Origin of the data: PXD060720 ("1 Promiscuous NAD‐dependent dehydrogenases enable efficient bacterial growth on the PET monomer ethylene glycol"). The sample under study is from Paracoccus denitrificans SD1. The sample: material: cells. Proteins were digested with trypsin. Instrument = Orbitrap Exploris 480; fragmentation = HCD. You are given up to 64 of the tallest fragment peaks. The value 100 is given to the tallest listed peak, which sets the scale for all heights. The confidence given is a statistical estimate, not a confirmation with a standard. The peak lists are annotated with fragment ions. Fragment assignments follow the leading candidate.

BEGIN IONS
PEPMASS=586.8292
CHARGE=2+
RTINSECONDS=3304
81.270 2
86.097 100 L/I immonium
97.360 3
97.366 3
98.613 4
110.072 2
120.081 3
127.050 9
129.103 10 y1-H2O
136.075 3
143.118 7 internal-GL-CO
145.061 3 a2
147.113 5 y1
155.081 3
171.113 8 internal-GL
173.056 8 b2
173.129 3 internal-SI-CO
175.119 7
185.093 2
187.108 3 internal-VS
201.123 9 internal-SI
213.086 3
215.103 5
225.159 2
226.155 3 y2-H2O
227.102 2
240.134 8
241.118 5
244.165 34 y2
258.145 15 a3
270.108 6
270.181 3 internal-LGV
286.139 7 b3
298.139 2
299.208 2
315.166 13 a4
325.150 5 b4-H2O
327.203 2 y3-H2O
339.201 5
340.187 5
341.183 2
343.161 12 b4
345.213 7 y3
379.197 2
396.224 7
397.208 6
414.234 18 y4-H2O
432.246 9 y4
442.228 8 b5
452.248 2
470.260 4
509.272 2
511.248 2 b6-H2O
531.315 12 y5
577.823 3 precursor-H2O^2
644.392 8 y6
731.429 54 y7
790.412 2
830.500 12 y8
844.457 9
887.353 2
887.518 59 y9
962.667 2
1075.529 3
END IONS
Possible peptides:
#1 N[Deamidated]GLGVSIVSTPK 99%
Modified residues: deamidation on N1; Elemental formula: C51H89N13O18; Precursor error: -0.9 ppm; Intensity explained: 77%; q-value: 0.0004; Protein: Small ribosomal subunit protein uS8 (rpsH, A1B041); Location: 99-110; Organism: Paracoccus denitrificans; Observed mass: 1171.644 Da